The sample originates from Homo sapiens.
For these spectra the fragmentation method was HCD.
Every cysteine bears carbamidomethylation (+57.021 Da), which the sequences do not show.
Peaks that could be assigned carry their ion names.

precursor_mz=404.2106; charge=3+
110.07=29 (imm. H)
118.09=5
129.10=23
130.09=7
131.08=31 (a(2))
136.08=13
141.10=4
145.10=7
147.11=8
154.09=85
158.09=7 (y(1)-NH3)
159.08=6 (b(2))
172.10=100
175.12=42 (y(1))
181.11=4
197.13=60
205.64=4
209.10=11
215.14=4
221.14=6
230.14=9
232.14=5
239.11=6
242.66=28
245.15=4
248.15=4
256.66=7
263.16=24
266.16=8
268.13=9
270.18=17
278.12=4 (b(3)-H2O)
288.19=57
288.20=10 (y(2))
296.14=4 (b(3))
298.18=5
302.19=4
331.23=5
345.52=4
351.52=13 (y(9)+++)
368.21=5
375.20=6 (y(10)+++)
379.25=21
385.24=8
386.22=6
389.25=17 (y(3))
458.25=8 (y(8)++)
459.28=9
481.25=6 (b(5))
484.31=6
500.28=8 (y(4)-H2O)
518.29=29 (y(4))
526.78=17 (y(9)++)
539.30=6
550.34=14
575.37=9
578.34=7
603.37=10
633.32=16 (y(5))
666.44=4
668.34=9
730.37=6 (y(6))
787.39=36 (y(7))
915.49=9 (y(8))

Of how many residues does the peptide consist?
11 amino acid residues.

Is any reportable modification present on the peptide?
No modifications to list.

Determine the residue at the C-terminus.
It is arginine (R).

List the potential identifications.
SAHKGPDETLR 99%